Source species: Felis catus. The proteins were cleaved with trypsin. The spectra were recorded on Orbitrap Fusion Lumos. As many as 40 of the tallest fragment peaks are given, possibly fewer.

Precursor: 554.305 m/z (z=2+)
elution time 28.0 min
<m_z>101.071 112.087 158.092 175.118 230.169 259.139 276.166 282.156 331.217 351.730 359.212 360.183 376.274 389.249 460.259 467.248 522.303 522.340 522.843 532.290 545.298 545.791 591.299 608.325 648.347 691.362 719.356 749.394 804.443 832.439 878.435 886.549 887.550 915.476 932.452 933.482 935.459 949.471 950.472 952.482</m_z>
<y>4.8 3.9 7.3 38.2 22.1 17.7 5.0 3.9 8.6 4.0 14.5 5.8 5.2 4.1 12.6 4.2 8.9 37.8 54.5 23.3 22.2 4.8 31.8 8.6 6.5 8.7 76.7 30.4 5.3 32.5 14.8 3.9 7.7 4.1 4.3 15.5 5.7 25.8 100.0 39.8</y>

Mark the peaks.
ion	m/z
y1 +R	175.12
y2 +T	276.17
y3 +I	389.25
y5 +MQ	648.35
y6 +T	749.39
b1 +[TMT6plex]-E	359.21
b2 +T	460.26
b3 +M	591.30
b4 +Q	719.36
b5 +I	832.44
b6 +T	933.48
y1-17	158.09
y2-17	259.14
b6-18	915.48
a1	331.22
a4	691.36
a5	804.44
p-18(2+)	545.30
p-17(2+)	545.79
imm. Q	101.07
imm. R-17	112.09
intact tag	230.17

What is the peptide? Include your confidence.
  [TMT6plex]-ETMQITR, almost certain, 99%

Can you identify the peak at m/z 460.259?
m/z 460.259 is assigned as b2, that is, the first 2 residues (ET), charge 1+.

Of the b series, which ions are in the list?
b1, b2, b3, b4, b5 and b6.

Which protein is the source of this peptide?
Dehydrogenase/reductase SDR family member 4 (LOC101098145, A0ABI7ZW35), residues 236 to 242.